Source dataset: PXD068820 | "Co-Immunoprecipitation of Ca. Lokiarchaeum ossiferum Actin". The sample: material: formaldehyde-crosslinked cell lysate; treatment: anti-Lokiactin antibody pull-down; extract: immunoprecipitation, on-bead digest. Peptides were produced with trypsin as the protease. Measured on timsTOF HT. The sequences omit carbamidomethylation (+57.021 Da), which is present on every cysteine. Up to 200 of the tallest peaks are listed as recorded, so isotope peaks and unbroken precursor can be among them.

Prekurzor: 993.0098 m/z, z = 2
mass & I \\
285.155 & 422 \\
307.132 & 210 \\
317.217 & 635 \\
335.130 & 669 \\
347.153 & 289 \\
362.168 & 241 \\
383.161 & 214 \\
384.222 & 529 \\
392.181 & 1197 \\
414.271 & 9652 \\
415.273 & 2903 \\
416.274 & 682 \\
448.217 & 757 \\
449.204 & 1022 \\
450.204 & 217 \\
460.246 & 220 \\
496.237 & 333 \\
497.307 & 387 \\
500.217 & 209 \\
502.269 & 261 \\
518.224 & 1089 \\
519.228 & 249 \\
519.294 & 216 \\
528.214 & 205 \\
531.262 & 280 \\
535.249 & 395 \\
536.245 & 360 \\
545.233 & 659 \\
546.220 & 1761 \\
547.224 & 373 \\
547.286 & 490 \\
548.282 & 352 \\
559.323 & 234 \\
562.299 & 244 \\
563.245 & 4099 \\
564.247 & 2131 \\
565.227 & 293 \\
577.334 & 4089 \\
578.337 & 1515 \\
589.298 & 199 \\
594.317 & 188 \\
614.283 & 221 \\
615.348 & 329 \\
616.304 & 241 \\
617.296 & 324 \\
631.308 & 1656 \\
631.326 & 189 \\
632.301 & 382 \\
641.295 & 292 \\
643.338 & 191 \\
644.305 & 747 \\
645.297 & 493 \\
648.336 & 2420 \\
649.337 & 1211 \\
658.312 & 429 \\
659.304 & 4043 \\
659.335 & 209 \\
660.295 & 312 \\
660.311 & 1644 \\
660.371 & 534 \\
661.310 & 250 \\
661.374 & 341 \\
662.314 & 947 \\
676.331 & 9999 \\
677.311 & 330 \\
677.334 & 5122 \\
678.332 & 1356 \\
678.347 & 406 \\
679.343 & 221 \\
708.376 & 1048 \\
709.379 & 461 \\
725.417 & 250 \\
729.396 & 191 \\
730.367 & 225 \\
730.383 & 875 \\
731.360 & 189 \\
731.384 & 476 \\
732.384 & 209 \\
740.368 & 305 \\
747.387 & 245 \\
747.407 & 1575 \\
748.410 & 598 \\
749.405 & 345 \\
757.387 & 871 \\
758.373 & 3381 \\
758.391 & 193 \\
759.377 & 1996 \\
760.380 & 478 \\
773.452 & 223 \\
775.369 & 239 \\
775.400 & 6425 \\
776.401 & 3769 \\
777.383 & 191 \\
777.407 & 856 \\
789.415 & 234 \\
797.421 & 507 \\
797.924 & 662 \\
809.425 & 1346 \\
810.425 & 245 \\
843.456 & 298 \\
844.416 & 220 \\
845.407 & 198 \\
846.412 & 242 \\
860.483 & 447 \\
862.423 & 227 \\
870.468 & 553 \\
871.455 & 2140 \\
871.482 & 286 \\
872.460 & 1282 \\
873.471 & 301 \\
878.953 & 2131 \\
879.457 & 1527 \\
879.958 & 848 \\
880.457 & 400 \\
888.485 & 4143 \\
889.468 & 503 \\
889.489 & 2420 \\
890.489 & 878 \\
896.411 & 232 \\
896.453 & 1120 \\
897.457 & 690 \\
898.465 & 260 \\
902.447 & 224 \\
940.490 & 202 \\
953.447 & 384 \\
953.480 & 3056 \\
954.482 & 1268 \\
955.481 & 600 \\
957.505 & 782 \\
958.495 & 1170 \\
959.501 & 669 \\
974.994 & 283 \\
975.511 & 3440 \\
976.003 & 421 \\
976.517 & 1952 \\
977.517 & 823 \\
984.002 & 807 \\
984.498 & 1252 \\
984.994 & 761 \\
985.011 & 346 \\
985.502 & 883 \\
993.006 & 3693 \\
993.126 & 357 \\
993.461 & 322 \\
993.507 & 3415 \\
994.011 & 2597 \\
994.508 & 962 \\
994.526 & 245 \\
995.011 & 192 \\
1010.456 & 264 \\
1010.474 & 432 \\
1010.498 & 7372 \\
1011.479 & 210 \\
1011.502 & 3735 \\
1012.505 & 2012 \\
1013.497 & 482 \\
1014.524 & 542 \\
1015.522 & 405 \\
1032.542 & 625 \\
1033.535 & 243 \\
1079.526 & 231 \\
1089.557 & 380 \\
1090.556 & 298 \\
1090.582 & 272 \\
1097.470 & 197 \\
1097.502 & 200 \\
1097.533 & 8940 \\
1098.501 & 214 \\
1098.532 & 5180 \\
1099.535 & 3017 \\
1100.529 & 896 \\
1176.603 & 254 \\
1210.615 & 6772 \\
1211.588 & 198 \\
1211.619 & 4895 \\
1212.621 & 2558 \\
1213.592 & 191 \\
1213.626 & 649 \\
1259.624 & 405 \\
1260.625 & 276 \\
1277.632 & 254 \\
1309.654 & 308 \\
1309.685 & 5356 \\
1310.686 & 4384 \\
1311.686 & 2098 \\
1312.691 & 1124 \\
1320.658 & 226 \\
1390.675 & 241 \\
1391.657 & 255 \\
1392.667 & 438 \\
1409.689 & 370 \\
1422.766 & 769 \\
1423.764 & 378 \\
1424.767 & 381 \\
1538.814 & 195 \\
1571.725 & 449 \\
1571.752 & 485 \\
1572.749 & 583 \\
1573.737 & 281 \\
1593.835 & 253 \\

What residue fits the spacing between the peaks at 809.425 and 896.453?
The spacing comes out at 87.028. That corresponds to serine (S), residue mass 87.032.

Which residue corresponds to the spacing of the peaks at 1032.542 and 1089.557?
The peaks are 57.015 apart, matching glycine (G) with residue mass 57.021.

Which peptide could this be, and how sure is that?
DLYGNIVLSGGSTMYPGLK [99%]

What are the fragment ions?
317.22: y3; 414.27: y4; 577.33: y5; 708.38: y6; 809.43: y7; 896.45: y8; 953.48: y9; 1010.50: y10; 1097.53: y11; 1210.62: y12; 1309.69: y13; 1422.77: y14; 1593.84: y16; 797.42: y16²⁺; 878.95: y17²⁺; 392.18: b3; 449.20: b4; 563.25: b5; 676.33: b6; 775.40: b7; 888.49: b8; 975.51: b9; 1032.54: b10; 1089.56: b11; 1176.60: b12; 1277.63: b13; 1571.75: b15; 1079.53: y11-H2O; 545.23: b5-H2O; 546.22: b5-NH3; 658.31: b6-H2O; 659.30: b6-NH3; 757.39: b7-H2O; 758.37: b7-NH3; 870.47: b8-H2O; 871.46: b8-NH3; 957.51: b9-H2O; 958.50: b9-NH3; 1014.52: b10-H2O; 1259.62: b13-H2O; 1390.68: b14-H2O; 1391.66: b14-NH3; 535.25: a5; 648.34: a6; 747.41: a7; 860.48: a8; 984.00: precursor-H2O²⁺; 984.50: precursor-NH3²⁺; 993.01: precursor²⁺; 285.16: internal-GNI; 384.22: internal-GNIV; 448.22: internal-LYGN; 415.27: y4 isotope; 416.27: y4 2nd isotope; 450.20: b4 isotope; 547.22: b5-NH3 isotope; 564.25: b5 isotope; 578.34: y5 isotope; 649.34: a6 isotope; 660.31: b6-NH3 isotope; 661.31: b6-NH3 2nd isotope; 677.33: b6 isotope; 678.33: b6 2nd isotope; 709.38: y6 isotope; 748.41: a7 isotope; 758.39: b7-H2O isotope; 759.38: b7-NH3 isotope; 760.38: b7-NH3 2nd isotope; 776.40: b7 isotope; 777.41: b7 2nd isotope; 797.92: y16²⁺ isotope; 810.43: y7 isotope; 872.46: b8-NH3 isotope; 873.47: b8-NH3 2nd isotope; 879.46: y17²⁺ isotope; 879.96: y17²⁺ 2nd isotope; 880.46: y17²⁺ 3rd isotope; 889.49: b8 isotope; 890.49: b8 2nd isotope; 897.46: y8 isotope; 898.47: y8 2nd isotope; 954.48: y9 isotope; 955.48: y9 2nd isotope; 959.50: b9-NH3 isotope; 976.52: b9 isotope; 977.52: b9 2nd isotope; 984.99: precursor-NH3²⁺ isotope; 985.50: precursor-NH3²⁺ 2nd isotope; 993.51: precursor²⁺ isotope; 994.01: precursor²⁺ 2nd isotope; 994.51: precursor²⁺ 3rd isotope; 1011.50: y10 isotope; 1012.51: y10 2nd isotope; 1015.52: b10-H2O isotope; 1090.56: b11 isotope; 1098.53: y11 isotope; 1099.54: y11 2nd isotope; 1100.53: y11 3rd isotope; 1211.62: y12 isotope; 1212.62: y12 2nd isotope; 1213.63: y12 3rd isotope; 1260.63: b13-H2O isotope; 1310.69: y13 isotope; 1311.69: y13 2nd isotope; 1312.69: y13 3rd isotope; 1423.76: y14 isotope; 1424.77: y14 2nd isotope; 1572.75: b15 isotope

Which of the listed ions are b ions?
b3, b4, b5, b6, b7, b8, b9, b10, b11, b12, b13 and b15.